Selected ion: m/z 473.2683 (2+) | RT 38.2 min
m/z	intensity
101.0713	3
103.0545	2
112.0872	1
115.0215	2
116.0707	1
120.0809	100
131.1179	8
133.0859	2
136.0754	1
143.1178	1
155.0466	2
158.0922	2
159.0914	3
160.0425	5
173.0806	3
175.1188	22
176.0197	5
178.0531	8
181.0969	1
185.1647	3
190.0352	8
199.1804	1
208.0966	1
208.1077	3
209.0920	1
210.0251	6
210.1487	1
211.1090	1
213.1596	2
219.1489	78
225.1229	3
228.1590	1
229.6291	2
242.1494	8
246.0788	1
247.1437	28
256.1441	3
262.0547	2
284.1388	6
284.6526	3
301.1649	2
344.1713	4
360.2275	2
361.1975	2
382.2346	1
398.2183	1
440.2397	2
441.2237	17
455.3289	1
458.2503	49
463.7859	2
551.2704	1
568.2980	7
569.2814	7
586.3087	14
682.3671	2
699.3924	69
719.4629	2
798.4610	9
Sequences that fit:
#1 FVLQPWR - 99%
Mods: none
Chemical formula: C47H68N12O9
Precursor error: -1.2 ppm
Share of listed intensity explained: 84%
Backbone bonds with an ion: 6 of 6
Residues the ladder does not order: none
Peak identities: 101.07 imm Q, 112.09 imm R-NH3, 120.08 imm F, 158.09 y(1)-NH3, 159.09 imm W, 175.12 y(1), 185.16 internal-VL-CO, 213.16 internal-VL, 219.15 a(2), 242.15 internal-LQ, 247.14 b(2), 256.14 internal-PW-CO, 284.14 internal-PW, 344.17 y(2)-NH3, 360.23 b(3), 361.20 y(2), 440.24 y(3)-H2O, 441.22 y(3)-NH3, 458.25 y(3), 568.30 y(4)-H2O, 569.28 y(4)-NH3, 586.31 y(4), 682.37 y(5)-NH3, 699.39 y(5), 798.46 y(6)

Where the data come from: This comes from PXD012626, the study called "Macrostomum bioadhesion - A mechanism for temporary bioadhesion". Source species: Macrostomum lignano. Recorded for this sample: strain: DV1; material: adhesive footprints. Peptides were generated by digestion with trypsin. Run on Q Exactive, fragmented with HCD.